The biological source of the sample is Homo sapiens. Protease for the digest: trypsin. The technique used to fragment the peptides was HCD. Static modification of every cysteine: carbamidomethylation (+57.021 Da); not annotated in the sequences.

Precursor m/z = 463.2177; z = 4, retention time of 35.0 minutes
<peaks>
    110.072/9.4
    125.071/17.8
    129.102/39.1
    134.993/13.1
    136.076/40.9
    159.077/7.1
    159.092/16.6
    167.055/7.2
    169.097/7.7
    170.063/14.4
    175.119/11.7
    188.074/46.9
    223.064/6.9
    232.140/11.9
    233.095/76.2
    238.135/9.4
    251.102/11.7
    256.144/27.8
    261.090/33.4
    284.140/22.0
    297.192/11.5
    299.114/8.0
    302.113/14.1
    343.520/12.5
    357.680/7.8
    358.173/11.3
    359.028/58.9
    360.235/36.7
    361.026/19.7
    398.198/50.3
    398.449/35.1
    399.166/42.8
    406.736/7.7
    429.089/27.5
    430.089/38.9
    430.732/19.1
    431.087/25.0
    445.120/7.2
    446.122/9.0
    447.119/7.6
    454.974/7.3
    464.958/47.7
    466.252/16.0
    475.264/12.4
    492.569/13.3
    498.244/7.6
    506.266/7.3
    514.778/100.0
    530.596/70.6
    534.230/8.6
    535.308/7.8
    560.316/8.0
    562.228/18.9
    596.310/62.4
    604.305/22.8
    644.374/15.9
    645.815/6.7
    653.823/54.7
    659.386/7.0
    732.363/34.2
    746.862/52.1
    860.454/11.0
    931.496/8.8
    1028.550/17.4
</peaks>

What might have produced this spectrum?
MEPWDYPAKQEDKGR
How sure: 0.99

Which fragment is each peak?
y9++ at 514.778, a2 at 233.095, y13+++ at 530.596, y10++ at 596.310, y11++ at 653.823, y12++ at 746.862, y13++++ at 398.198, internal PWD at 399.166, Imm-Y at 136.076, y3 at 360.235, y13++++ isotope at 398.449, y6 at 732.363, b2 at 261.090, internal PW-CO at 256.144, y5 at 604.305, internal PW at 284.140, y7++ at 430.732, internal PWDY at 562.228, y9 at 1028.550, y4+++ at 159.092, y8++ at 466.252, internal WD at 302.113, y9+++ at 343.520, y4 at 475.264, y2 at 232.140, y1 at 175.119, internal PAK at 297.192, y6-NH3++ at 358.173, y7 at 860.454, y4++ at 238.135, y8 at 931.496, y6-H2O++ at 357.680, internal PA at 169.097, y12+++ at 498.244, y9-NH3++ at 506.266